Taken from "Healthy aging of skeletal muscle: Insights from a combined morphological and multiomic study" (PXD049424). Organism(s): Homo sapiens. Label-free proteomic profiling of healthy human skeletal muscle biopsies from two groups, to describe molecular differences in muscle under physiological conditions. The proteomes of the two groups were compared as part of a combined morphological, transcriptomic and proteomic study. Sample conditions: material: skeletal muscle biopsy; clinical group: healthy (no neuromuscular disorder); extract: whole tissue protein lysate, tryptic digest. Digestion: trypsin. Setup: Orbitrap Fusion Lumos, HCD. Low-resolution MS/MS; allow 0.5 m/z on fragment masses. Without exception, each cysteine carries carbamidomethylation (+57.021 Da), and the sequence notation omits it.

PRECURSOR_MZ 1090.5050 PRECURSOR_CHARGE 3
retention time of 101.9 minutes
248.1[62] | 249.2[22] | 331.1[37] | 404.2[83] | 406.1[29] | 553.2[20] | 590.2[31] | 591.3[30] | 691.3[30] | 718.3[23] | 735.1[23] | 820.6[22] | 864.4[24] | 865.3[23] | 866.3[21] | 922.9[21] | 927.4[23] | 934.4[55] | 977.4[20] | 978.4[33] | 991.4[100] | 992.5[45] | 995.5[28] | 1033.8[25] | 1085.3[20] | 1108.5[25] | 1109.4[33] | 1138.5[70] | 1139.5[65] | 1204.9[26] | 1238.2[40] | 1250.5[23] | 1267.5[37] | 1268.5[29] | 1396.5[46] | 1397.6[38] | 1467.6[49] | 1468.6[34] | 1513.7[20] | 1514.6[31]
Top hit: SGTIFDNFLITNDEAYAEEFGNETWGVTK as its M+1 isotope, 0.85
PTMs: none; Formula: C147H210N34O51; Theoretical neutral mass: 3267.4884 Da; Cleavages seen: 13 of 28; From protein: Calreticulin (CALR, P27797); Location: 323-351; Residues whose order the peaks leave open: S1-N7, F8-L9, T11-Y16, N22-E23, G26-V27, T28-K29
Assignments:
248.1[62] y2 | 249.2[22] unknown | 331.1[37] unknown | 404.2[83] y4 | 406.1[29] unknown | 553.2[20] unknown | 590.2[31] y5 | 591.3[30] unknown | 691.3[30] y6 | 718.3[23] b7-NH3 | 735.1[23] b7 | 820.6[22] unknown | 864.4[24] b8-H2O | 865.3[23] unknown | 866.3[21] unknown | 922.9[21] unknown | 927.4[23] unknown | 934.4[55] y8 | 977.4[20] b9-H2O | 978.4[33] b9-NH3 | 991.4[100] y9 | 992.5[45] y9 isotope | 995.5[28] b9 | 1033.8[25] unknown | 1085.3[20] unknown | 1108.5[25] b10 | 1109.4[33] unknown | 1138.5[70] y10 | 1139.5[65] unknown | 1204.9[26] unknown | 1238.2[40] unknown | 1250.5[23] y11-NH3 | 1267.5[37] y11 | 1268.5[29] y11 isotope | 1396.5[46] y12 | 1397.6[38] y12 isotope | 1467.6[49] y13 | 1468.6[34] y13 isotope | 1513.7[20] unknown | 1514.6[31] unknown